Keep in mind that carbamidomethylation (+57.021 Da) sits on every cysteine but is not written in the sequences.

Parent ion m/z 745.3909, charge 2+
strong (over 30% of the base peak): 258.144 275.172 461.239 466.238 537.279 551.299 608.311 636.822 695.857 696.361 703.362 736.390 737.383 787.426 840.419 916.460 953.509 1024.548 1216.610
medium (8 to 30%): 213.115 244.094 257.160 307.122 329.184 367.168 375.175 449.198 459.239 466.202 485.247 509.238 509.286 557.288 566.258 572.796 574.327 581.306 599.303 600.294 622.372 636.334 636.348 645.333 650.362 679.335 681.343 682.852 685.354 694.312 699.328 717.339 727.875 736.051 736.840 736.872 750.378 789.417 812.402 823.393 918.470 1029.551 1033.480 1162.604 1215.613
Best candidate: VTQHAIHELADQK
Posterior probability: 0.99
Theoretical neutral mass: 1488.7685 Da
Error: -0.8 ppm
Bonds covered: 10 of 12
Assignments: [(244.094, "internal-DQ"), (257.160, "y2-H2O"), (258.144, "y2-NH3"), (275.172, "y2"), (329.184, "b3"), (461.239, "y4"), (466.238, "b4"), (509.286, "a5"), (537.279, "b5"), (557.288, "y5-NH3"), (572.796, "y10-NH3^2"), (574.327, "y5"), (581.306, "y10^2"), (599.303, "b11-H2O^2"), (608.311, "b11^2"), (622.372, "a6"), (636.334, "y11-H2O^2"), (636.822, "y11-NH3^2"), (645.333, "y11^2"), (650.362, "b6"), (685.354, "y6-H2O"), (695.857, "y12^2"), (696.361, "y12^2 iso1"), (703.362, "y6"), (736.390, "parent-H2O^2"), (736.872, "parent-NH3^2"), (787.426, "b7"), (823.393, "y7-NH3"), (840.419, "y7"), (916.460, "b8"), (953.509, "y8"), (1024.548, "y9"), (1029.551, "b9"), (1215.613, "b11"), (1216.610, "b11 iso1")]

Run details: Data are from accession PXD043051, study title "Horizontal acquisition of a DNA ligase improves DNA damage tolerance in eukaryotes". Taxon: Adineta vaga. Conditions of this sample: material: whole animal soluble protein extract. Digestion enzyme: trypsin. MS/MS acquired on timsTOF Pro.